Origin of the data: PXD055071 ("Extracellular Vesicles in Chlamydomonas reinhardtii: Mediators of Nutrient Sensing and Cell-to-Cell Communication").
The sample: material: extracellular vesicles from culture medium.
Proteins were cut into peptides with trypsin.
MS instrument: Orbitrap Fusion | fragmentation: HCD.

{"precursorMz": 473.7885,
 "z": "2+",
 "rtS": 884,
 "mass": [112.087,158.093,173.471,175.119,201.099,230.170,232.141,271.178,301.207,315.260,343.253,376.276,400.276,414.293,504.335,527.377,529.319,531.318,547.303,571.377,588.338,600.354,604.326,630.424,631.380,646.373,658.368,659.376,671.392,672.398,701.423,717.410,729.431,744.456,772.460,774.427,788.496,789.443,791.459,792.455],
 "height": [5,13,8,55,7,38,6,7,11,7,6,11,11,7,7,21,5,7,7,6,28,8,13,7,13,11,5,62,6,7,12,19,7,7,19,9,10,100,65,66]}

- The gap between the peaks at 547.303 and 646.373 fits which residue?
  The interval measures 99.070 and matches valine (V), residue mass 99.068.

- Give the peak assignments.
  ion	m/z
y1	175.119
y5	547.303
y6	646.373
b1	301.207
b2	400.276
b3	531.318
b4	588.338
b5	659.376
b6	772.460
y1-NH3	158.093
y2-NH3	271.178
a5	631.380
imm. R-NH3	112.087
tag ion	230.170

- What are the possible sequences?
  #1 [+229.1629]-AVMGAIR, 0.99

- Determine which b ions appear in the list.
  b1, b2, b3, b4, b5 and b6.